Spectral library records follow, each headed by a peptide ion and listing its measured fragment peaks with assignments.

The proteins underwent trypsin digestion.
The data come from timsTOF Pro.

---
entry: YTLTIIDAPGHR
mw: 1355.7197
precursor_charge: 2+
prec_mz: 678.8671
mz: [213.16, 216.14, 230.12, 238.13, 247.11, 265.12, 266.81, 267.16, 284.21, 298.18, 310.22, 312.18, 316.16, 316.18, 319.16, 339.24, 360.20, 361.19, 366.17, 406.21, 407.23, 407.29, 415.23, 426.20, 428.14, 444.23, 449.22, 451.25, 460.25, 461.24, 462.25, 466.25, 469.26, 486.26, 519.28, 520.26, 532.30, 537.29, 547.27, 557.31, 564.34, 574.32, 610.30, 617.28, 635.29, 651.32, 652.31, 652.34, 663.28, 669.86, 765.40, 790.44, 820.43, 862.46, 878.49, 933.44, 936.52, 961.51, 979.53, 980.70, 1092.61, 1092.65, 1193.65, 1194.66]
rel: [4, 4, 4, 6, 5, 33, 4, 4, 4, 4, 5, 5, 8, 3, 4, 4, 3, 4, 5, 5, 5, 4, 5, 5, 4, 4, 11, 7, 4, 10, 5, 31, 5, 5, 7, 15, 4, 34, 5, 4, 9, 4, 4, 4, 12, 4, 76, 5, 5, 5, 100, 3, 3, 11, 46, 4, 4, 7, 48, 6, 18, 5, 4, 4]
label: [null, null, null, null, "b2-H2O", "b2", null, null, null, null, null, null, null, "internal TLT", null, null, "b3-H2O", null, null, null, null, null, null, null, null, null, "y4-NH3", null, null, "b4-H2O", null, "y4", null, null, null, "y5-NH3", null, "y5", null, null, null, "b5-H2O", null, null, "y6-NH3", null, "y6", null, null, "parent-H2O^2", "y7", null, "b7", null, "y8", null, null, "y9-H2O", "y9", null, "y10", null, "y11", null]
Confidence in the match: 0.95